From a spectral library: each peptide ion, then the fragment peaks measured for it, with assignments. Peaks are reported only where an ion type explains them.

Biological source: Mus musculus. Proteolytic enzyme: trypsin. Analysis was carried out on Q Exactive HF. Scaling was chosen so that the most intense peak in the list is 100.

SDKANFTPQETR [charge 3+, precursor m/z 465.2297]
102.055  15 [immonium E]
120.081  49 [immonium F]
175.119  16 [y1]
203.066  8 [b2]
276.167  29 [y2]
315.663  22 [y5^2]
405.211  12 [y3]
516.240  19 [b5]
533.268  20 [y4]
630.321  100 [y5]
663.312  12 [b6]
How sure: near certain

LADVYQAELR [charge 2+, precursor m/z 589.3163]
86.097  100 [immonium L/I]
101.071  5 [immonium Q]
136.076  20 [immonium Y]
157.134  52 [a2]
175.119  44 [y1]
185.129  45 [b2]
187.108  20 [internal-DV-CO]
215.102  5 [internal-DV]
271.176  4 [y2-NH3]
286.140  7 [internal-ADV]
288.204  23 [y2]
300.155  61 [b3]
488.284  17 [y4]
598.337  5 [y5-H2O]
599.316  7 [y5-NH3]
616.343  22 [y5]
779.405  62 [y6]
878.468  22 [y7]
993.504  42 [y8]
1064.534  12 [y9]
How sure: near certain